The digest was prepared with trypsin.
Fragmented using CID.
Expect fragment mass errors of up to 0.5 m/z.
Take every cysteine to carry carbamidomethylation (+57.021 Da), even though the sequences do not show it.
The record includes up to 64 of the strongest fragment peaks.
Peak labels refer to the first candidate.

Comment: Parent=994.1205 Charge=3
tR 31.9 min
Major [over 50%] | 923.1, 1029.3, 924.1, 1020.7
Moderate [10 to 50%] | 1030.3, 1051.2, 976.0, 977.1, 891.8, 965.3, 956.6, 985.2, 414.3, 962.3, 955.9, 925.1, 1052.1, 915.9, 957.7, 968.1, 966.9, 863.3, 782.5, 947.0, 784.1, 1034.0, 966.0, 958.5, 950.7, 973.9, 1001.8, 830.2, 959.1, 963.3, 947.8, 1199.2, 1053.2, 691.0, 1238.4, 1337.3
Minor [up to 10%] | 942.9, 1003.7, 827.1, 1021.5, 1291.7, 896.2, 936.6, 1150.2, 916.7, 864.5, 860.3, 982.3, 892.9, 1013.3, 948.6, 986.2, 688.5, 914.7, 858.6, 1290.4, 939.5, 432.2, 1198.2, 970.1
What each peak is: 432.2 y4-H2O; 784.1 y15++; 860.3 b8; 891.8 y17++; 915.9 b17++; 923.1 y9; 924.1 y9 isotope; 939.5 y18-H2O++; 956.6 b18-H2O++; 965.3 y27+++ or b18++; 1020.7 b19-H2O++; 1029.3 b19++; 1290.4 y24++
Sequence: SVDVSQEDKPISEQSNSVQPSSSDSSEK (probable, 90%)
Modified residues: none
Calculated monoisotopic mass: 2979.3429 Da
Precursor mass error: -1.1 ppm
Backbone bonds with an ion: 6 of 27
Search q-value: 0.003
Measured neutral mass: 2979.340 Da